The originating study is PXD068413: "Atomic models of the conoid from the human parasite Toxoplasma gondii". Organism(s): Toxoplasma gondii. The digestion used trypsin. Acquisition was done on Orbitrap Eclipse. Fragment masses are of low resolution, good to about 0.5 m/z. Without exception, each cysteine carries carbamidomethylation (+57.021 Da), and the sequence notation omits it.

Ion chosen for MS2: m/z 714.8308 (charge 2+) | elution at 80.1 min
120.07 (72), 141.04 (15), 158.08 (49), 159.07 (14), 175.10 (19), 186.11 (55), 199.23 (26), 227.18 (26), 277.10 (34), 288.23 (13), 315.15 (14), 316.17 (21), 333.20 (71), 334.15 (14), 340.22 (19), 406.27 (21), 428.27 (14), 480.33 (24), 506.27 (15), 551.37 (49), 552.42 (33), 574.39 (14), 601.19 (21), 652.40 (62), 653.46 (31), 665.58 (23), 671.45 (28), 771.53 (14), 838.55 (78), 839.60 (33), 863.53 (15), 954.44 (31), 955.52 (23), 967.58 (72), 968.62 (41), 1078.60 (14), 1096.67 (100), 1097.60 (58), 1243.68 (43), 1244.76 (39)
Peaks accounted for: 175.10 -> y1 +R, 480.33 -> y4 +FAS, 551.37 -> y5 +A, 652.40 -> y6 +T, 838.55 -> y7 +W, 967.58 -> y8 +E, 1096.67 -> y9 +E, 1243.68 -> y10 +F, 186.11 -> b2 +NA, 316.17 -> b3-NH3, 574.39 -> b5-NH3, 158.08 -> a2, 315.15 -> b3-H2O or y3-H2O, 333.20 -> b3 or y3, 1078.60 -> y9-H2O or b9-H2O, 120.07 -> imm(F), 653.46 -> y6 M+1, 839.60 -> y7 M+1, 968.62 -> y8 M+1, 1097.60 -> y9 M+1, 1244.76 -> y10 M+1
Leading candidate: NAFEEWTAFASR (firm)
Theoretical neutral mass: 1427.6470 Da
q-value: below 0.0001
Organism: Toxoplasma gondii
Measured neutral mass: 1427.647 Da